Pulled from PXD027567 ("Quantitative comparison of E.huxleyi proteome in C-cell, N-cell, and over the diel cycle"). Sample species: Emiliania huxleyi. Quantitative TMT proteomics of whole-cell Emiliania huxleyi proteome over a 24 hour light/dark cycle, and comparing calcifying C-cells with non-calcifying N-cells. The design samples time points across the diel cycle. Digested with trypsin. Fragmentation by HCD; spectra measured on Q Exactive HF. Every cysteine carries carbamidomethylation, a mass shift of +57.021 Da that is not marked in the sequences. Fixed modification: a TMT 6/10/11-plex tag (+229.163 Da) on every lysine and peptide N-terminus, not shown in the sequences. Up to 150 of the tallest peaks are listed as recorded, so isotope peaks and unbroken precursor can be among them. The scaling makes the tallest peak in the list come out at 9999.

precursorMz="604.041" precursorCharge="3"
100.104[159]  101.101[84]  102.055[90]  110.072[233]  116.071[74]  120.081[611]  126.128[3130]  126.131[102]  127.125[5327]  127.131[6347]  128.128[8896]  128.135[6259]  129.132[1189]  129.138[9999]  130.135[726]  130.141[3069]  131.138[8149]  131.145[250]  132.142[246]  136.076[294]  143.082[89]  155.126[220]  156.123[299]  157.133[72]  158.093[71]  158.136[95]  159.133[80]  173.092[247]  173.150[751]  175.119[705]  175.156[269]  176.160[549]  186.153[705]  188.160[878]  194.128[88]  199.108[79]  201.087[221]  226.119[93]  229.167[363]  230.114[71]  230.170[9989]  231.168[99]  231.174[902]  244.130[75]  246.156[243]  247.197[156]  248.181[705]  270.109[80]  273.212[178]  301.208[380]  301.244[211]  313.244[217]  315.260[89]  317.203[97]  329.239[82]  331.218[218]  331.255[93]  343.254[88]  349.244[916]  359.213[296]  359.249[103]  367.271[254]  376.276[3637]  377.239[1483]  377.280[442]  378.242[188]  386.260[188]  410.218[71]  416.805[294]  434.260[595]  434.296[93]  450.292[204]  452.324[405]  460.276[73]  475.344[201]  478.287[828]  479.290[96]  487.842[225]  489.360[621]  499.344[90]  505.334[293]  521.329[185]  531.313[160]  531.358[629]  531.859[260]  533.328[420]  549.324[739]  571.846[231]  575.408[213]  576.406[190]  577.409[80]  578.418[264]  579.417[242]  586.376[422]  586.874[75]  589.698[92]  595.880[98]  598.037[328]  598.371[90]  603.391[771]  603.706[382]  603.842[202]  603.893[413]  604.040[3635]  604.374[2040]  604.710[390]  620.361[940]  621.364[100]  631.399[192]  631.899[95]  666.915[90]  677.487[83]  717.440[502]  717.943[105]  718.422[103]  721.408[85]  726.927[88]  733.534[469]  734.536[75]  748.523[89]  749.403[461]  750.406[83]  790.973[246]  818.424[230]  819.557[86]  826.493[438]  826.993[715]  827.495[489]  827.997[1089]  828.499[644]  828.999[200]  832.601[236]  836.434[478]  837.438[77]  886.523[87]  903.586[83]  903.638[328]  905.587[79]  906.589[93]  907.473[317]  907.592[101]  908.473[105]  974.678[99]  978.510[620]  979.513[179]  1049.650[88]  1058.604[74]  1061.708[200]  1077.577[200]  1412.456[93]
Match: FTAAESAAVKK - confident, 99%
PTMs: only the fixed ones
Chemical formula: C74[13C]12H143N16[15N]3O22
Calculated mass: 1809.0969 Da
Explained intensity: 81%
Cleavages seen: 10 of 10
Residues whose order the peaks leave open: none
Annotation:
102.055 immonium E
120.081 immonium F
126.128 reporter
126.131 reporter
127.125 reporter
127.131 reporter
128.128 reporter
128.135 reporter
129.132 reporter
129.138 reporter
130.135 reporter
130.141 reporter
131.138 reporter
131.145 reporter
132.142 reporter isotope
226.119 int TAA-H2O
230.114 int SAA
230.170 intact tag
231.174 intact tag isotope
244.130 int TAA
349.244 a1
359.249 y1-NH3
367.271 y2 2+
376.276 y1
377.239 b1
377.280 y1 isotope
378.242 b1 isotope
416.805 y3 2+
450.292 a2
452.324 y4 2+
460.276 b2-H2O
478.287 b2
479.290 b2 isotope
487.842 y5 2+
521.329 a3
531.313 b3-H2O
531.358 y6 2+
531.859 y6 2+ isotope
549.324 b3
595.880 y7 2+
598.037 parent-H2O 3+
598.371 parent-H2O 3+ isotope
604.040 parent 3+
604.374 parent 3+ isotope
604.710 parent 3+ 2nd isotope
620.361 b4
621.364 b4 isotope
631.399 y8 2+
631.899 y8 2+ isotope
666.915 y9 2+
717.440 y10 2+
717.943 y10 2+ isotope
721.408 a5
733.534 y2
734.536 y2 isotope
749.403 b5
750.406 b5 isotope
818.424 b6-H2O
832.601 y3
836.434 b6
837.438 b6 isotope
903.638 y4
907.473 b7
908.473 b7 isotope
974.678 y5
978.510 b8
979.513 b8 isotope
1061.708 y6
1077.577 b9